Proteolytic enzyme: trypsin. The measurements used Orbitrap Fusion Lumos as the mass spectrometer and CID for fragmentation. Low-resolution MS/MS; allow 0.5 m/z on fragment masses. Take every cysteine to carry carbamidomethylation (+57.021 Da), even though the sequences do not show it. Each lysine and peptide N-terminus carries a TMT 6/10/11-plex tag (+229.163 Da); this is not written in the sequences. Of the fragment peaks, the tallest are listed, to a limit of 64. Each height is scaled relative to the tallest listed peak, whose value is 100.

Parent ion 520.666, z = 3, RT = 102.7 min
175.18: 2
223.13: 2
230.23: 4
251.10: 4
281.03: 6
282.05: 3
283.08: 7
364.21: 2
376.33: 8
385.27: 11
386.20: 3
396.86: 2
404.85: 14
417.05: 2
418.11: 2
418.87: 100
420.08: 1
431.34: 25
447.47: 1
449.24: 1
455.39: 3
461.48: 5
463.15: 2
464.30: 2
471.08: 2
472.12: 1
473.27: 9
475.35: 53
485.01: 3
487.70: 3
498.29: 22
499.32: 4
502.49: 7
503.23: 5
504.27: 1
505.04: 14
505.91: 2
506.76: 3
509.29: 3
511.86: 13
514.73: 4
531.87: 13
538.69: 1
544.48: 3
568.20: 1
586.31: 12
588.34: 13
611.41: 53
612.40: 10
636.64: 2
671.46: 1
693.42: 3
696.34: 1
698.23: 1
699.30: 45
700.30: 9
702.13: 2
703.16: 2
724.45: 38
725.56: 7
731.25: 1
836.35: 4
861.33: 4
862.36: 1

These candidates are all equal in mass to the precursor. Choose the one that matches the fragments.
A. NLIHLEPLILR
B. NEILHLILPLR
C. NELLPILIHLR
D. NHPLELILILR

Which one? B, NEILHLILPLR.

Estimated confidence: 99%
Labelled peaks: y3 (385.27), y3 M+1 (386.20), b5^2 (418.87), y7^2 (431.34), b2 (473.27), b6^2 (475.35), y8^2 (487.70), y4 (498.29), y4 M+1 (499.32), b7^2 (531.87), y9^2 (544.48), b3 (586.31), b8^2 (588.34), y5 (611.41), y5 M+1 (612.40), b10^2 (693.42), b4 (699.30), b4 M+1 (700.30), y6 (724.45), y6 M+1 (725.56), b5 (836.35)